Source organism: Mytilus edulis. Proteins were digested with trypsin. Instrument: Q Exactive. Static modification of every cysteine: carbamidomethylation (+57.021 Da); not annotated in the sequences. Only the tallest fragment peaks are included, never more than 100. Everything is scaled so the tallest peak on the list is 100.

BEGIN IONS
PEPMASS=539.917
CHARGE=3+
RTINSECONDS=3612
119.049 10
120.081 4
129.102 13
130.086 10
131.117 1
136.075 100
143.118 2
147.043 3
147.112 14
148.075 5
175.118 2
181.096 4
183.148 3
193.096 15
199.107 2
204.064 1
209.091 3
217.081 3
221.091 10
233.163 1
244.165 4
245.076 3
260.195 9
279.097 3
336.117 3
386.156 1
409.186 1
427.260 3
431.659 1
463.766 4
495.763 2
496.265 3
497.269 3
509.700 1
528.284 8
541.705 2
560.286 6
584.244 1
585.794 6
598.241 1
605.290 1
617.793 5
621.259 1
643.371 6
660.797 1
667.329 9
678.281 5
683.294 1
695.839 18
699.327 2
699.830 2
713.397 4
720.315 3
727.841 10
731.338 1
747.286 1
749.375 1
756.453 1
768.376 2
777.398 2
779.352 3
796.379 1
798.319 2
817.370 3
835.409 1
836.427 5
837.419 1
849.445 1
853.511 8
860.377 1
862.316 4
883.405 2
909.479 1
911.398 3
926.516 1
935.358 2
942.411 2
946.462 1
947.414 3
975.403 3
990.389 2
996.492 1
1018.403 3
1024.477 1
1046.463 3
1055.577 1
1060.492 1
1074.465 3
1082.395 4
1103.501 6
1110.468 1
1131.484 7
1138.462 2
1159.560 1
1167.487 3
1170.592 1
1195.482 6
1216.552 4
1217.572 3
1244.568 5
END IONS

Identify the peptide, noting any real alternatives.
YGYDEGRPCM(ox)LIK (99%)

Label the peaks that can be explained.
136.075 = Y immonium, 695.839 = y(12)-CH4SO^2, 193.096 = a(2), 147.112 = y(1), 129.102 = y(1)-H2O, 221.091 = b(2), 727.841 = y(12)^2, 130.086 = y(1)-NH3, 667.329 = y(11)-CH4SO^2, 260.195 = y(2), 528.284 = y(9)-CH4SO^2, 585.794 = y(10)-CH4SO^2, 560.286 = y(9)^2, 617.793 = y(10)^2, 463.766 = y(8)-CH4SO^2, 713.397 = y(6)-CH4SO, 336.117 = internal GYD, 1217.572 = y(10)-NH3, 279.097 = internal YD, 217.081 = internal DE-CO, 496.265 = y(8)^2+i, 245.076 = internal DE, 699.830 = y(11)^2+i, 699.327 = y(11)^2, 777.398 = y(6), 495.763 = y(8)^2, 1170.592 = y(10)-CH4SO, 926.516 = y(8)-CH4SO

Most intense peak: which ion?
The m/z 136.075 peak is Y immonium, meaning the immonium ion of tyrosine.

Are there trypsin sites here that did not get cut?
No, none.

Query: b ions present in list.
b2.

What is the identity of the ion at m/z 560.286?
Ion: y(9)^2. m/z: 560.286. Corresponds to the last 9 residues (EGRPCMLIK), charge 2+.